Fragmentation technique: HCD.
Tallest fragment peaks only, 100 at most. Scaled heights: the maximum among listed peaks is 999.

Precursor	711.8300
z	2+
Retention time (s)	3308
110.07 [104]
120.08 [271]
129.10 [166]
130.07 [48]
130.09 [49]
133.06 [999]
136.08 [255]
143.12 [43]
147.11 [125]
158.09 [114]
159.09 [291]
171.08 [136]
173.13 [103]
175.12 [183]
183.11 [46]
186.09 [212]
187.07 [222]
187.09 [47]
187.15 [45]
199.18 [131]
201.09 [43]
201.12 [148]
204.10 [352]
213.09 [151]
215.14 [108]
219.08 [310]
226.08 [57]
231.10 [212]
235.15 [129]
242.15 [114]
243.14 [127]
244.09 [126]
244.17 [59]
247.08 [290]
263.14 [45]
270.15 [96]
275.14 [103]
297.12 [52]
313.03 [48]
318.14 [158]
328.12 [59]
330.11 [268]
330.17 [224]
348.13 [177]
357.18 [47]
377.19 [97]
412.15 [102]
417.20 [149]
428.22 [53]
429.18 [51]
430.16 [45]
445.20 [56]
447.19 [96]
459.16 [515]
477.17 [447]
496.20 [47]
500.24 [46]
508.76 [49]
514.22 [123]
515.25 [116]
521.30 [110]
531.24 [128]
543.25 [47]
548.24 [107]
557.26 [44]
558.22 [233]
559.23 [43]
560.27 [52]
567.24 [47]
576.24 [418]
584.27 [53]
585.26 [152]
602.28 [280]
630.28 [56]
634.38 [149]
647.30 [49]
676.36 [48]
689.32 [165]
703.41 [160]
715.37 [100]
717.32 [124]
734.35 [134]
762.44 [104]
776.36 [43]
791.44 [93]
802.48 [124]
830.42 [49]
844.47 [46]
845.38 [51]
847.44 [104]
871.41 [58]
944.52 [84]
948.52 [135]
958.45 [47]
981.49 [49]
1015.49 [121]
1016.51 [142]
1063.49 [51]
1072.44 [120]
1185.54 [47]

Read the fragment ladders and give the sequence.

Precursor record: m/z 711.8300 | charge 2+ | neutral mass 1421.645 Da.

Series: y; read from: C-terminus; start: water plus a proton (19.018):
y1 133.06: +114.04 = N
y2 204.10: +71.04 = A
y3 318.14: +114.04 = N
y4 447.19: +129.05 = E
y5 560.27: +113.08 = L/I
y6 647.30: +87.03 = S
Gap from the last y ion to MH+: 775.35 = an unresolved gap

b fragments, read from the N-terminus, starting with one proton (1.007):
b2 247.08: +246.07 = maybe D + M; order not shown
b3 348.13: +101.05 = T
b4 477.17: +129.04 = E
b5 576.24: +99.07 = V
b7 776.36: +200.12 = maybe L/I + S, or T + V; order not shown

Partial sequence: <246.07>TEV<200.12>SLENAN. I and L are not distinguished.

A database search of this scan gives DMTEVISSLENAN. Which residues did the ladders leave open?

Gap 246.07 -> DM (246.067)
Gap 200.12 -> IS (200.116)
Whole peptide: calculated 1421.634 Da, measured 1421.645.

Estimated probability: 99%
Ions assigned: {"133.06": "y1", "186.09": "y2-H2O", "187.07": "y2-NH3", "204.10": "y2", "219.08": "a2", "247.08": "b2", "318.14": "y3", "330.11": "b3-H2O", "330.17": "int TEV", "348.13": "b3", "357.18": "int LEN", "417.20": "int SSLE", "429.18": "y4-H2O", "430.16": "y4-NH3", "447.19": "y4", "459.16": "b4-H2O", "477.17": "b4", "543.25": "y5-NH3", "548.24": "a5", "560.27": "y5", "576.24": "b5", "630.28": "y6-NH3", "647.30": "y6", "717.32": "y7-NH3", "776.36": "b7", "845.38": "b8-H2O"}